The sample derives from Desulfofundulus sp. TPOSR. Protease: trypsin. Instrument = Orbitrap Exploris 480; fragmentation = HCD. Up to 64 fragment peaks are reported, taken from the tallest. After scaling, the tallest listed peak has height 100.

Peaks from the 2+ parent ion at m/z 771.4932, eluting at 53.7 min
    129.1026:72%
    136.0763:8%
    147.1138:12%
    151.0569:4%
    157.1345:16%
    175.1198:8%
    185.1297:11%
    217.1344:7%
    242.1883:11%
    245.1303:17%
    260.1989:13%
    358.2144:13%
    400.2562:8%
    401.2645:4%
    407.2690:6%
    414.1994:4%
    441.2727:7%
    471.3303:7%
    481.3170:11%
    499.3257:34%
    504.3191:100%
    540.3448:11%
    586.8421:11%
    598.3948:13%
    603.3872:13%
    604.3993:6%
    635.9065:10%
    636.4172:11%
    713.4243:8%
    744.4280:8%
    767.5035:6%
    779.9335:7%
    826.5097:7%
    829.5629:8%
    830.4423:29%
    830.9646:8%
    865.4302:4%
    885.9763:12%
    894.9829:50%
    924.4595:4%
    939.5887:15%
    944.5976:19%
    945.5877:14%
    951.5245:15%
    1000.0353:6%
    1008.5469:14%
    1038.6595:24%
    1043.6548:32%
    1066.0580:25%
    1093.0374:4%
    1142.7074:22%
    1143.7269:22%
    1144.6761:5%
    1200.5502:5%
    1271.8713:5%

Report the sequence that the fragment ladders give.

The precursor sits at m/z 771.4932 with charge 2+, so the neutral mass is 1540.972 Da.

Stepping through the y ions from the C-terminus, beginning from water plus a proton (19.018):
y1 147.1138: +128.0960 = K
y2 260.1989: +113.0851 = L/I
y3 407.2690: +147.0701 = F
y4 504.3191: +97.0501 = P
y5 603.3872: +99.0681 = V
y7 829.5629: +226.1757 = possibly L/I + L/I
y8 944.5976: +115.0347 = D
y9 1043.6548: +99.0572 = V
y10 1142.7074: +99.0526 = V
Between the last y ion and the whole peptide (MH+): 399.27 = a stretch that the mass alone does not identify

b-ion ladder, read starting at the N-terminus, from a single proton (1.007):
b? 400.2562: +399.2489 = a stretch that the mass alone does not identify
b? 499.3257: +99.0695 = V
b? 598.3948: +99.0691 = V
b? 713.4243: +115.0295 = D
b? 826.5097: +113.0854 = L/I
b? 939.5887: +113.0790 = L/I
b? 1038.6595: +99.0708 = V

Together the steps give [gap 399.2489]VVDLLVPFLK, with each open stretch written as its mass. L stands for leucine or isoleucine, which have the same mass.

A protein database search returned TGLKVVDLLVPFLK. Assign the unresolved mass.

Gap 399.2489 -> TGLK (399.248)
Whole peptide: calculated 1540.959 Da, measured 1540.972.

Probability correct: 99%
What each peak is: y1-H2O (129.10), y1 (147.11), int. PF-CO (217.13), y2-H2O (242.19), int. PF (245.13), y2 (260.20), int. PFL (358.21), b4 (400.26), y3 (407.27), int. VDLL (441.27), a5 (471.33), b5-H2O (481.32), b5 (499.33), y4 (504.32), b6 (598.39), y5 (603.39), y11²⁺ (635.91), b7 (713.42), b8 (826.51), y7 (829.56), b9 (939.59), y8 (944.60), b10 (1038.66), y9 (1043.65), y10 (1142.71)